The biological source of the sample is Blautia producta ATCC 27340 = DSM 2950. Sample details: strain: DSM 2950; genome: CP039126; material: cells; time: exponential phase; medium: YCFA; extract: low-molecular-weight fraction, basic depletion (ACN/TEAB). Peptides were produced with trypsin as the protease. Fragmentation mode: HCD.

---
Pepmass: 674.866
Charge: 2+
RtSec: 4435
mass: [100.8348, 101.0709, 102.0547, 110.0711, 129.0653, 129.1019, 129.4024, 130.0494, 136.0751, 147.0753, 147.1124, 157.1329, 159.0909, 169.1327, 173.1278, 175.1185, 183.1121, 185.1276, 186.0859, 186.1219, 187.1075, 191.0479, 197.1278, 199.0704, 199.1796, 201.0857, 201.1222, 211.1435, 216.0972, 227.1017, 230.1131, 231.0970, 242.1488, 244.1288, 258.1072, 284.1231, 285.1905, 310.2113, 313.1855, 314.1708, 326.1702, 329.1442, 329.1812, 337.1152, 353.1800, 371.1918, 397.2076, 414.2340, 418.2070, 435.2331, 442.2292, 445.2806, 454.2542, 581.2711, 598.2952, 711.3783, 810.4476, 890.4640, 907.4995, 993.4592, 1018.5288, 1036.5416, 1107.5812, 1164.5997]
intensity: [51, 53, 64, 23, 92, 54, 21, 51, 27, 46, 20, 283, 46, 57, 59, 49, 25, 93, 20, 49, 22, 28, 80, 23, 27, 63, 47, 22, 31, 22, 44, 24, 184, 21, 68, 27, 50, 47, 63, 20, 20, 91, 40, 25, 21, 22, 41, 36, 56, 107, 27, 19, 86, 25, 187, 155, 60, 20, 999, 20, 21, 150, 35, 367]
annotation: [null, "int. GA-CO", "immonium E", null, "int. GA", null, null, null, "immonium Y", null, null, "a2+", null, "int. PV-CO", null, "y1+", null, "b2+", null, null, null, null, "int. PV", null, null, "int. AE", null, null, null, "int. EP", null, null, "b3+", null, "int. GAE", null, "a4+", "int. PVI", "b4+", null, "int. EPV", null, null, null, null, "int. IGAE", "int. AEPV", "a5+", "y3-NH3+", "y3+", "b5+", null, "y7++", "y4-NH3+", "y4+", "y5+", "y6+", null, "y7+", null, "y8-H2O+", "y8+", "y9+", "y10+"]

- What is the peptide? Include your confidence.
  AIGAEPVIYPYR - almost certain, 99%

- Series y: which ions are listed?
  y1, y3, y4, y5, y6, y7, y8, y9 and y10.

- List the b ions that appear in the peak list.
  b2, b3, b4 and b5.

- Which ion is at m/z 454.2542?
  Ion: y7++. m/z: 454.2542. Corresponds to the last 7 residues (PVIYPYR), charge 2+.